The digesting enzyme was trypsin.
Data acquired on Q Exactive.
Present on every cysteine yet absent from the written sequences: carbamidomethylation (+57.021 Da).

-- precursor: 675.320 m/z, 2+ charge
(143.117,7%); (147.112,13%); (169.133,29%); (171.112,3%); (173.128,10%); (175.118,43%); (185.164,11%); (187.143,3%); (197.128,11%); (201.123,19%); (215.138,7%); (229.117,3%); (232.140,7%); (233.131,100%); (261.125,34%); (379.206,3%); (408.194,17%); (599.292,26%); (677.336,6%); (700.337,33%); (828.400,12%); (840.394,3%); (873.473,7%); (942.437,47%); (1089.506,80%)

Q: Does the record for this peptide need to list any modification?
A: Yes. Modification entry: oxidation on M1.

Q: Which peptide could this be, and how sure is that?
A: M[Oxidation]IFNQTGYFGR
Chance of being right: 0.99

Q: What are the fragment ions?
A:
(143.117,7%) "?"; (147.112,13%) "?"; (169.133,29%) "?"; (171.112,3%) "?"; (173.128,10%) "?"; (175.118,43%) "y1"; (185.164,11%) "?"; (187.143,3%) "?"; (197.128,11%) "b2-CH4SO"; (201.123,19%) "?"; (215.138,7%) "?"; (229.117,3%) "?"; (232.140,7%) "y2"; (233.131,100%) "a2"; (261.125,34%) "b2"; (379.206,3%) "y3"; (408.194,17%) "b3"; (599.292,26%) "y5"; (677.336,6%) "?"; (700.337,33%) "y6"; (828.400,12%) "y7"; (840.394,3%) "?"; (873.473,7%) "?"; (942.437,47%) "y8"; (1089.506,80%) "y9"